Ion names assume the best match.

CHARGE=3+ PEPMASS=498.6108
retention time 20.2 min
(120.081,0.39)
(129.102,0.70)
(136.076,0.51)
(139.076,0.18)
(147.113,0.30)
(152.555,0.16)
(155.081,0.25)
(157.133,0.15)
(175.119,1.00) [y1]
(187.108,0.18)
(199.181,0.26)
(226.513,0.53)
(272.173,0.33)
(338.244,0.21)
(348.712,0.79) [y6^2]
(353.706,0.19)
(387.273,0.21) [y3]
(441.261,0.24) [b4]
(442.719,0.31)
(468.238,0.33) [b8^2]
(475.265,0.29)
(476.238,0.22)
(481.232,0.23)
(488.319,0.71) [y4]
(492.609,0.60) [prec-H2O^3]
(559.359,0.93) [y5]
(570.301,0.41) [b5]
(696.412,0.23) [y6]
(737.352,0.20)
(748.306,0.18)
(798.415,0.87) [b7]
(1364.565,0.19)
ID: RANVELDHATLVR
Confidence: near certain
Modified residues: none | Calculated monoisotopic mass: 1492.8110 Da | Precursor mass error: -0.3 ppm | Explained intensity: 52% | Backbone bonds with an ion: 7 of 12 | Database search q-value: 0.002 | Taxon: Homo sapiens | Neutral mass: 1492.811 Da

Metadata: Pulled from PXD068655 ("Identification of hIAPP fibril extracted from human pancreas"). The analysed material came from Homo sapiens. Fibrils treated with HFIP, SDS-PAGE, band excised; in-gel reduction with DTT, alkylation with iodoacetamide, trypsin digestion, acetonitrile/formic acid extraction, desalting; nanoLC (Vanquish Neo) on Orbitrap Exploris 480, 60 min gradient, label-free. Sample details: material: pancreas, extracted amyloid fibrils; extract: HFIP-treated fibrils, SDS-PAGE gel band at hIAPP size, in-gel tryptic digest. The digest was prepared with trypsin. Fragmentation mode: HCD.